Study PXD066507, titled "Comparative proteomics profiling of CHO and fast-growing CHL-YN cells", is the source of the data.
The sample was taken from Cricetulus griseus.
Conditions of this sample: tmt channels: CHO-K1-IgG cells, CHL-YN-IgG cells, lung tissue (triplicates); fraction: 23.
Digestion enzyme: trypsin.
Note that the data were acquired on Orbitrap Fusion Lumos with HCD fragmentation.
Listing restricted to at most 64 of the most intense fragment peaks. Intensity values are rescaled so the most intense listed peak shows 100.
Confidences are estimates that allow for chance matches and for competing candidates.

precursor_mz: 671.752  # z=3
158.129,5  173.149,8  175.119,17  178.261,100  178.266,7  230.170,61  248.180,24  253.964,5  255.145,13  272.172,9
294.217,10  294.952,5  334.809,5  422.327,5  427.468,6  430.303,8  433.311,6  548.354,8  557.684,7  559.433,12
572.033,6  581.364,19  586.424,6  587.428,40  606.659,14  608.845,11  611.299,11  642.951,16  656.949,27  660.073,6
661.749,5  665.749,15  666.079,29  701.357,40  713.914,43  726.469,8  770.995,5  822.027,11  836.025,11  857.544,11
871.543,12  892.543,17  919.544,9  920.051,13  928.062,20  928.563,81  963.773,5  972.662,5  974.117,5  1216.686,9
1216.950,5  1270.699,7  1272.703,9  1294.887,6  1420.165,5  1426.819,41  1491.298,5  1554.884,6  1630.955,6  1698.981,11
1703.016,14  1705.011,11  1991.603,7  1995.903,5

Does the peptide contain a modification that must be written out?
Yes. What should be reported: a TMT 6/10/11-plex tag on the N-terminus, a TMT 6/10/11-plex tag on K1 and a TMT 6/10/11-plex tag on K6.

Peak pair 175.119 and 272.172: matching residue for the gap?
The separation is 97.053, consistent with proline (P) at residue mass 97.053.

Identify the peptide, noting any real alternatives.
(tmt)-K(tmt)PISAK(tmt)PSSSAPR
Conf.: very strong

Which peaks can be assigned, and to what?
175.12 → y1
230.17 → intact tag
255.15 → y2-NH3
272.17 → y2
294.22 → b1++
559.43 → a1
587.43 → b1
608.85 → y10++
656.95 → b6++
665.75 → prec-H2O+++
666.08 → prec-NH3+++
701.36 → y7
713.91 → y12++
726.47 → internal PISAK(tmt)
836.03 → b10++
871.54 → b11++
1216.69 → y10
1294.89 → b6-H2O
1426.82 → y12

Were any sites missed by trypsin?
No.

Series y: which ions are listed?
y1, y2, y7, y10 and y12.

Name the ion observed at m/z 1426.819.
Ion: y12. m/z: 1426.819. Corresponds to the last 12 residues (PISAKPSSSAPR), charge 1+.

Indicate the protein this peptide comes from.
Microtubule-associated protein (I79_011286, G3HKQ7), residues 1047 to 1059 (other genes whose proteins hold it: 2).